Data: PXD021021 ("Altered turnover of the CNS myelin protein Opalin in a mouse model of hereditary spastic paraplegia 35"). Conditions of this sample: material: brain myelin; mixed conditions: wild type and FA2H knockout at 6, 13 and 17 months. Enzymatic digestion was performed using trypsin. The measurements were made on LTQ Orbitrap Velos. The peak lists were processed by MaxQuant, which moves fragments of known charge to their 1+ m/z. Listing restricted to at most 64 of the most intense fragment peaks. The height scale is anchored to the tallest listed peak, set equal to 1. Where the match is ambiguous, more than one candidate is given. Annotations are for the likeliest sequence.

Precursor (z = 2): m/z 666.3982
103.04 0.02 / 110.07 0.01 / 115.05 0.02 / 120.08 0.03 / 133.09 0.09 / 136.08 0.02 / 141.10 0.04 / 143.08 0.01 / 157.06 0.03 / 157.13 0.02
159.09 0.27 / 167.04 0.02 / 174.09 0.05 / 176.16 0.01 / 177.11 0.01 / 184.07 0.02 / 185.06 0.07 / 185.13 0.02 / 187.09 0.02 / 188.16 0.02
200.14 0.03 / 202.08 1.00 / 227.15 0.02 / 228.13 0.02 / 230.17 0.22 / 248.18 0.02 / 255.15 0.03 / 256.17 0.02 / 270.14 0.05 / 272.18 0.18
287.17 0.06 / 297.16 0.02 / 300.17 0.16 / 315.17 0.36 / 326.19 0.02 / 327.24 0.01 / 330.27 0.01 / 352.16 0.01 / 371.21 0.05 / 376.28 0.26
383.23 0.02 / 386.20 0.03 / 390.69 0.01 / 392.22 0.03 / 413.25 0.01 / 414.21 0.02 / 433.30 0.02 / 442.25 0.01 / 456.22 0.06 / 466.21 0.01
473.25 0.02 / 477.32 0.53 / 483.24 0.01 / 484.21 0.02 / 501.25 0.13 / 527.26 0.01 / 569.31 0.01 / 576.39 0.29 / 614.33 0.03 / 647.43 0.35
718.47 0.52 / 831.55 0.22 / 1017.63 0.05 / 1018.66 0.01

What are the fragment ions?
internal AA at 143.08; internal LA-28 at 157.13; immonium W at 159.09; a2 at 174.09; b2-18 at 184.07; b2-17 at 185.06; internal LA at 185.13; internal NI-28 at 200.14; b2 at 202.08; internal NI at 228.13; intact tag at 230.17; internal LAA at 256.17; internal IW-28 at 272.18; a3 at 287.17; b3-18 at 297.16; internal IW at 300.17; b3 at 315.17; internal WLA at 371.21; y1 at 376.28; internal IWL at 413.25; internal NIW at 414.21; internal WLAA at 442.25; a4 at 473.25; y2 at 477.32; b4-18 at 483.24; b4-17 at 484.21; b4 at 501.25; y3 at 576.39; b5 at 614.33; y4 at 647.43; y5 at 718.47; y6 at 831.55; y7 at 1017.63

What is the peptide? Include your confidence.
SNIWLAAVTK[TMT6plex]
Probability correct: 0.99

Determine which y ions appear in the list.
y1, y2, y3, y4, y5, y6 and y7.

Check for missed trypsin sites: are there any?
No missed sites.